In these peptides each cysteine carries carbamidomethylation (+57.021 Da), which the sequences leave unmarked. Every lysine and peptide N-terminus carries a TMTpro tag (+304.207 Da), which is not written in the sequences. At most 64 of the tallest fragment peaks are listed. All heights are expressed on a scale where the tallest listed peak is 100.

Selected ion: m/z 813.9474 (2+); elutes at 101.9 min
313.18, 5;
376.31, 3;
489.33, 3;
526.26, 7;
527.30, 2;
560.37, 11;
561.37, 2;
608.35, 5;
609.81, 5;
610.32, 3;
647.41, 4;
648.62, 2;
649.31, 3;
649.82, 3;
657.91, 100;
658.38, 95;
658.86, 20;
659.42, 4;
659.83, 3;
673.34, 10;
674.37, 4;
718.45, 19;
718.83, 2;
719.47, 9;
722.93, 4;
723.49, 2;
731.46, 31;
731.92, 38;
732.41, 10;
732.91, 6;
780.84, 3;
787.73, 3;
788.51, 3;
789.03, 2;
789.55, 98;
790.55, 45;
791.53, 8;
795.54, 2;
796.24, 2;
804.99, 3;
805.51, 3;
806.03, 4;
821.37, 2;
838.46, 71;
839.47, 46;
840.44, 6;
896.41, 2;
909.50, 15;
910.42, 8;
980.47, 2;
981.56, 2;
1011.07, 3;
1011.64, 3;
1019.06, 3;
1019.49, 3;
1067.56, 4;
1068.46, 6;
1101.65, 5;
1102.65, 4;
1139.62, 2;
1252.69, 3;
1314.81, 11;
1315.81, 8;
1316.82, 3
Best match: ALASAAPSQNVFF
Estimated confidence: 99%
Mods: only the fixed ones
Molecular formula: C69[13C]7H116N16[15N]2O21
Error: +4.0 ppm
Matched intensity: 47%
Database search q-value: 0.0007
Matched peaks: 789.55 = b6 | 838.46 = y7 | 839.47 = y7 iso1 | 790.55 = b6 iso1 | 718.45 = b5 | 909.50 = y8 | 1314.81 = b11 | 560.37 = b3 | 1315.81 = b11 iso1 | 910.42 = y8 iso1 | 526.26 = y4 | 1101.65 = b9 | 313.18 = y2 | 1067.56 = y10 | 647.41 = b4 | 1102.65 = b9 iso1 | 489.33 = b2 | 376.31 = b1 | 804.99 = p-H2O++ | 561.37 = b3 iso1 | 527.30 = y4 iso1 | 821.37 = y7-NH3 | 980.47 = y9

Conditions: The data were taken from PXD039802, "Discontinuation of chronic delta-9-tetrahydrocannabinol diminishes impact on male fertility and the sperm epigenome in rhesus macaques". Biological source: Macaca mulatta. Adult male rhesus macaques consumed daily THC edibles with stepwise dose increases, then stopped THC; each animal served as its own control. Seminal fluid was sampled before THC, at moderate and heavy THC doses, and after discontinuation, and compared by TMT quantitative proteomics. The sample: run type: fraction series; material: seminal fluid; mixed conditions: pre-THC, moderate THC, heavy THC and post-discontinuation samples plus pooled reference. enzyme=trypsin. The spectra were recorded on Orbitrap Fusion. MS2 resolution: low (0.5 m/z tolerance).